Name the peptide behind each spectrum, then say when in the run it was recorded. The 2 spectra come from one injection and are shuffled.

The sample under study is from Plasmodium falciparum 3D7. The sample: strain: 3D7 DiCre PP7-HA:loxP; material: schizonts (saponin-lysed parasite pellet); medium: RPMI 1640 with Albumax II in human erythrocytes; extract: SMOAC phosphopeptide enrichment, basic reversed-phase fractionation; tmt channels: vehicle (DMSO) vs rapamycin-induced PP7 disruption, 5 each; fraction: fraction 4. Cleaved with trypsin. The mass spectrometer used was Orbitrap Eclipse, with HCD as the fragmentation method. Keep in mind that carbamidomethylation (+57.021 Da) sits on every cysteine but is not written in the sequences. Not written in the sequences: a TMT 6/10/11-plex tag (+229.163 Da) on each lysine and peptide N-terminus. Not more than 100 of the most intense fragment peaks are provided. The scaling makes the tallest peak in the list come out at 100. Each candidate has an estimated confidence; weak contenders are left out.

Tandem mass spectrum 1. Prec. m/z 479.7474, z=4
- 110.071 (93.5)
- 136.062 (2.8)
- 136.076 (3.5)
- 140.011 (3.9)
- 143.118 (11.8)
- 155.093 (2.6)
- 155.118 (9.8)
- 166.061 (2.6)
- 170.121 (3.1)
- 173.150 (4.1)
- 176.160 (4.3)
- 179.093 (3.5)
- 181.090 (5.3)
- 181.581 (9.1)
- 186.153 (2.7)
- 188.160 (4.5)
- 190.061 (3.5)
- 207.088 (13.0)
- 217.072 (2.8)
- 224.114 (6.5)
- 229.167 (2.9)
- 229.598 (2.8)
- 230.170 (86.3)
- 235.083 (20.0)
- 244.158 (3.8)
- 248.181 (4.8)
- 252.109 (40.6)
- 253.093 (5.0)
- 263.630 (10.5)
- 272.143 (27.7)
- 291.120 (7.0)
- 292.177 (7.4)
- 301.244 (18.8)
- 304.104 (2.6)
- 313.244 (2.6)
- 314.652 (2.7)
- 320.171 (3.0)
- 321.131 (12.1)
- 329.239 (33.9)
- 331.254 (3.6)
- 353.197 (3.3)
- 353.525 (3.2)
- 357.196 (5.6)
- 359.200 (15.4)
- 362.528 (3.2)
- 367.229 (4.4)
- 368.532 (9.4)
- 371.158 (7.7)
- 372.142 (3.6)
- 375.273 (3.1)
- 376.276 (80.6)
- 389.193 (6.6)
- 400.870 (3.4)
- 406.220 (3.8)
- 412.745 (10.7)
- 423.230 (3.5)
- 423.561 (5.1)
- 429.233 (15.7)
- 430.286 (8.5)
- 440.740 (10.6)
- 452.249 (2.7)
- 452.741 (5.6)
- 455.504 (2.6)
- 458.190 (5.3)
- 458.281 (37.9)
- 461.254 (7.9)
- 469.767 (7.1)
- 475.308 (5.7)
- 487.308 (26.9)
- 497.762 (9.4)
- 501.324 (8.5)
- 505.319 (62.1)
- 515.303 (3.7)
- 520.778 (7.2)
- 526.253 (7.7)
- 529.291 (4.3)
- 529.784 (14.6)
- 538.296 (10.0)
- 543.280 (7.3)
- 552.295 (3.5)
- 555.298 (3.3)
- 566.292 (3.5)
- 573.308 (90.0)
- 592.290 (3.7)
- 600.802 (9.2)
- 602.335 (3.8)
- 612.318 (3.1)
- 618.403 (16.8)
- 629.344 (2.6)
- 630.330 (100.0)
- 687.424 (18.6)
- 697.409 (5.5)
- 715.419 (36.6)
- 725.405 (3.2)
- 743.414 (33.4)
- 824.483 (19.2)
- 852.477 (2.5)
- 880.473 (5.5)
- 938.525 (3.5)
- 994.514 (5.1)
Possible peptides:
#1 VEDGIHNHS(ph)LEK, very high, 99%
Assigned peaks: 630.330: b(4), 110.071: immonium H, 573.308: b(3), 230.170: tag ion, 376.276: y(1), 505.319: y(2), 252.109: HN internal, 458.281: b(2), 715.419: a(5), 329.239: b(1), 743.414: b(5), 487.308: y(2)-H2O, 824.483: y(5)-H3PO4, 301.244: a(1), 687.424: y(4)-H3PO4, 618.403: y(3), 412.745: y(5)-H3PO4^2+, 440.740: b(6)^2+, 538.296: y(7)-H3PO4^2+, 497.762: b(7)^2+, 600.802: b(9)-H3PO4^2+, 430.286: a(2), 469.767: y(6)-H3PO4^2+, 224.114: HN-CO internal, 880.473: b(6), 994.514: b(7), 244.158: y(2)-H2O^2+, 602.335: a(4), 566.292: b(8)^2+, 938.525: y(6)-H3PO4, 555.298: b(3)-H2O, 725.405: b(5)-H2O, 612.318: b(4)-H2O, 852.477: a(6)
Elution time: 48.6 minutes

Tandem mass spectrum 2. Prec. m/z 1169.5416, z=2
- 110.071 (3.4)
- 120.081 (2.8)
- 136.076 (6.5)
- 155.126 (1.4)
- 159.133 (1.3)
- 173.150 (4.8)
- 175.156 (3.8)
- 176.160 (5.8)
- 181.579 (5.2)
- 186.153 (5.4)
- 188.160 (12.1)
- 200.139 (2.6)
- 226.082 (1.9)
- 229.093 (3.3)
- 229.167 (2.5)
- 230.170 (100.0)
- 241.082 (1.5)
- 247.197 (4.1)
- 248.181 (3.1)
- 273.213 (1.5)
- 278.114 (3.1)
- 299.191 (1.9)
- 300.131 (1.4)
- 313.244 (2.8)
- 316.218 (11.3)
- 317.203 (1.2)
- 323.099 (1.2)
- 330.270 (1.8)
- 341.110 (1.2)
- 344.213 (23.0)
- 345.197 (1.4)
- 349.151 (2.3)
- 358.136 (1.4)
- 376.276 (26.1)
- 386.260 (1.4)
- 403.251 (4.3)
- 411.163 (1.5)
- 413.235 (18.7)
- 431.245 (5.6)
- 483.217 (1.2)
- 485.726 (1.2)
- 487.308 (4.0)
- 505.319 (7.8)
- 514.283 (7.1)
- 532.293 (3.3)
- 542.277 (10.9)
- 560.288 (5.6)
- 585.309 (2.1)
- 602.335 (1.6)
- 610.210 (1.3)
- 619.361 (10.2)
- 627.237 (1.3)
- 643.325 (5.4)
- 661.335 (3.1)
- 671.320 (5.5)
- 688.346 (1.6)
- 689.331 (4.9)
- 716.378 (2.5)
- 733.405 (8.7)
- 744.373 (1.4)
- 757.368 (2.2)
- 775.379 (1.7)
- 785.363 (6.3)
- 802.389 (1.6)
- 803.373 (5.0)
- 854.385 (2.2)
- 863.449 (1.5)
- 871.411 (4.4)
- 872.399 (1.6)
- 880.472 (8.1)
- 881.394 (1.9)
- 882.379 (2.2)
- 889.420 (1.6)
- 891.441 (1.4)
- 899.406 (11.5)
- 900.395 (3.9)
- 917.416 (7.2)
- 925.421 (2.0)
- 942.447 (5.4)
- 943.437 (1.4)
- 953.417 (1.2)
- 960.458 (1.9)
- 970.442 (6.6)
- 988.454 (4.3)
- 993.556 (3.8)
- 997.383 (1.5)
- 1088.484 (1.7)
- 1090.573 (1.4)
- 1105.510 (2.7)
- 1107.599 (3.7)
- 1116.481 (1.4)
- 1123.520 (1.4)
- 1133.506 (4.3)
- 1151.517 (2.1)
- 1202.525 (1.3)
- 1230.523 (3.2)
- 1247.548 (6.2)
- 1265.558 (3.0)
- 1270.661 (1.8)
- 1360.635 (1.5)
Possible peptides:
#1 NS(ph)EENNAYNLFNNEK, very high, 98%
Assigned peaks: 230.170: tag ion, 376.276: y(1), 344.213: b(1), 413.235: b(2)-H3PO4, 899.406: b(6)-H3PO4, 316.218: a(1), 542.277: b(3)-H3PO4, 619.361: y(3), 733.405: y(4), 880.472: y(5), 505.319: y(2), 970.442: b(7)-H3PO4, 136.076: immonium Y, 785.363: b(5)-H3PO4, 1247.548: b(9)-H3PO4, 671.320: b(4)-H3PO4, 1133.506: b(8)-H3PO4, 487.308: y(2)-H2O, 993.556: y(6), 1107.599: y(7), 120.081: immonium F, 716.378: y(4)-NH3, 349.151: NAY internal, 1270.661: y(8), 602.335: y(3)-NH3, 997.383: b(6), 1360.635: b(10)-H3PO4, 863.449: y(5)-NH3, 300.131: NNA internal, 1090.573: y(7)-NH3, 358.136: ENN internal, 483.217: a(2)
Elution time: 98.2 minutes